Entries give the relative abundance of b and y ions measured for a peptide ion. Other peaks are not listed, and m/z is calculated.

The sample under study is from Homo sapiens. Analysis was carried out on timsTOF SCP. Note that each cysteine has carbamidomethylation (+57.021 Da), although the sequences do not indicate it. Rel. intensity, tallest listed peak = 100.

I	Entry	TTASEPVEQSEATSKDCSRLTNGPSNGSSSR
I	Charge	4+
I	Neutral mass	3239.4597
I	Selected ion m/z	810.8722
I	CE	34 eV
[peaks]
490.214 <100> b5
607.279 <59> y6
361.172 <57> b4
955.443 <55> y18++
791.364 <50> y8
274.140 <45> b3
790.366 <42> y15++
694.311 <29> y7
493.237 <28> y5
848.386 <20> y9
436.215 <16> y4
911.927 <13> y17++

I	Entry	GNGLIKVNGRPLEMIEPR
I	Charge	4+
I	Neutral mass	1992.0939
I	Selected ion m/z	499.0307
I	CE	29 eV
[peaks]
514.298 <100> y4
401.214 <89> y3
705.880 <76> y12++
826.469 <72> y14++
984.518 <69> y8
272.172 <60> y2
674.888 <46> b13++
769.927 <44> y13++
427.248 <41> b9++
656.346 <40> y11++
570.813 <39> y9++
610.367 <35> b12++
599.324 <32> y10++
645.339 <32> y5
774.381 <24> y6
387.694 <6> y6++

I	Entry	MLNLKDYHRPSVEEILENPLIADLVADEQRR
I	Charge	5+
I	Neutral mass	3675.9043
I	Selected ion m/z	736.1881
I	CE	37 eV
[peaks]
294.664 <100> y4++
508.255 <78> b8++
869.958 <78> y15++
856.925 <77> b14++
588.321 <74> y4
873.454 <74> y7
551.286 <70> y9++
727.882 <70> b12++
472.259 <66> b4
805.436 <66> y14++
913.467 <66> b15++
926.500 <64> y16++
715.381 <60> b6
352.178 <59> y5++
387.696 <55> y6++
748.415 <55> y13++
493.773 <55> y8++
699.889 <49> y12++
774.385 <49> y6
970.009 <45> b16++
437.230 <44> y7++
643.347 <44> y11++
586.805 <35> y10++
703.348 <32> y5
600.354 <29> b5
459.279 <28> y3
359.175 <19> b3

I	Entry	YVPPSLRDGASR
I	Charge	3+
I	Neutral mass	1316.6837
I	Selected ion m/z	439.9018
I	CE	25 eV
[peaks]
528.283 <100> y10++
253.122 <93> y5++
479.757 <79> y9++
431.230 <75> y8++
577.817 <74> y11++
390.210 <48> y4
528.777 <46> b10++
387.714 <42> y7++
493.259 <42> b9++
958.506 <40> y9
263.139 <38> b2
331.172 <37> y6++
505.237 <18> y5

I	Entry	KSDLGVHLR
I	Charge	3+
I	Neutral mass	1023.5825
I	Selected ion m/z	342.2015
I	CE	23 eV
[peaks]
347.722 <100> y6++
291.180 <58> y5++
425.262 <56> y3
524.330 <44> y4
694.436 <44> y6
581.352 <43> y5
288.203 <41> y2
809.463 <16> y7

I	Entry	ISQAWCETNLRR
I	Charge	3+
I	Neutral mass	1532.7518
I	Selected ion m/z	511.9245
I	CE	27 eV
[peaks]
710.841 <100> y11++
667.325 <49> y10++
603.296 <20> y9++
567.777 <19> y8++
474.738 <17> y7++
394.722 <17> y6++
444.304 <11> y3
400.219 <10> b4
558.347 <6> y4
659.395 <5> y5
788.437 <2> y6

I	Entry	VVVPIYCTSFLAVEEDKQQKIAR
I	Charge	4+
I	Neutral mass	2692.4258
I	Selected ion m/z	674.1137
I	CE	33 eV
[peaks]
764.428 <100> y13++
672.367 <94> y11++
707.886 <77> y12++
831.443 <76> b7
622.833 <69> y10++
359.240 <64> y3
493.791 <53> y8++
436.277 <49> y7++
986.574 <42> y8
837.962 <42> y14++
508.349 <39> b5
743.452 <39> y6
615.394 <38> y5
1297.686 <35> y22++
395.265 <33> b4
487.335 <33> y4
558.312 <29> y9++
871.547 <19> y7
298.213 <17> b3
246.156 <16> y2
1244.659 <8> y10
671.413 <7> b6

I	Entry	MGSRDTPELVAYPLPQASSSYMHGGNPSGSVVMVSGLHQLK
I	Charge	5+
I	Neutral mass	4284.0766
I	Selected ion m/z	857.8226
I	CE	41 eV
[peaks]
881.520 <100> y8
543.766 <85> b10++
782.452 <68> y7
556.318 <61> y10++
765.885 <60> b14++
987.456 <59> b9
437.690 <56> b8++
441.264 <54> y8++
952.494 <53> y19++
494.232 <52> b9++
506.784 <50> y9++
649.368 <50> y12++
579.285 <49> b11++
695.420 <46> y6
874.372 <46> b8
660.816 <40> b12++
1111.629 <40> y10
1012.561 <39> y9
769.922 <39> y15++
547.229 <38> b5
388.255 <28> y3
638.398 <28> y5
883.965 <24> y18++
1086.525 <17> b10
1157.562 <9> b11
721.395 <8> y14++
525.314 <7> y4
648.277 <7> b6

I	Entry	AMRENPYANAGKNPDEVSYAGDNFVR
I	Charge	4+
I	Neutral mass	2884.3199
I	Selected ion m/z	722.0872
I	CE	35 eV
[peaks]
602.271 <100> b5
707.347 <44> y6
301.639 <34> b5++
471.227 <33> y8++
734.839 <32> y13++
431.697 <28> b7++
941.448 <27> y8
709.336 <26> b13++
350.166 <22> b6++
650.326 <22> y5
879.897 <22> b16++
862.388 <21> b7
884.418 <21> y16++
467.216 <21> b8++
1118.508 <21> b21++
559.756 <20> b10++
778.384 <20> y7
274.187 <17> y2
535.299 <17> y4
815.376 <15> b15++
1054.479 <14> b19++
359.186 <13> b3
757.862 <13> b14++
1118.505 <13> b10
514.743 <12> y9++
1028.480 <12> y9
1175.526 <12> b11
488.229 <10> b4
933.425 <10> b8
699.324 <9> b6
791.860 <8> y14++

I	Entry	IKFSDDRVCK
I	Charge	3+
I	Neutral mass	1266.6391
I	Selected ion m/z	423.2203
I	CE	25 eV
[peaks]
577.785 <100> y9++
339.174 <99> y5++
513.737 <81> y8++
792.367 <68> y6
440.203 <57> y7++
677.340 <56> y5
879.399 <53> y7
307.143 <43> y2
562.313 <42> y4
406.212 <30> y3
591.314 <29> b5
389.255 <26> b3
561.274 <26> b9++
862.442 <23> b7
431.725 <10> b7++
1026.467 <7> y8
242.186 <7> b2

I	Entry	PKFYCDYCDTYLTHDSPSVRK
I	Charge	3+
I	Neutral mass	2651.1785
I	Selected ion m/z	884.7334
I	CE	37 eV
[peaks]
925.485 <100> y8
513.770 <78> y9++
373.223 <77> b3
536.287 <68> b4
463.246 <66> y8++
702.367 <64> y12++
788.426 <61> y7
226.155 <56> b2
586.367 <55> y5
570.312 <50> y10++
696.317 <47> b5
811.344 <36> b6
1026.533 <32> y9
303.214 <27> y2
673.399 <25> y6
1058.957 <24> y17++

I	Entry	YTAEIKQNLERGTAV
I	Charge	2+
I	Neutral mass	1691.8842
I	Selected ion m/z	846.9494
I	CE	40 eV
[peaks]
265.118 <100> b2
465.198 <98> b4
503.294 <95> y5
632.336 <80> y6
578.282 <76> b5
948.479 <65> b8
745.420 <47> y7
1115.617 <33> y10
834.436 <27> b7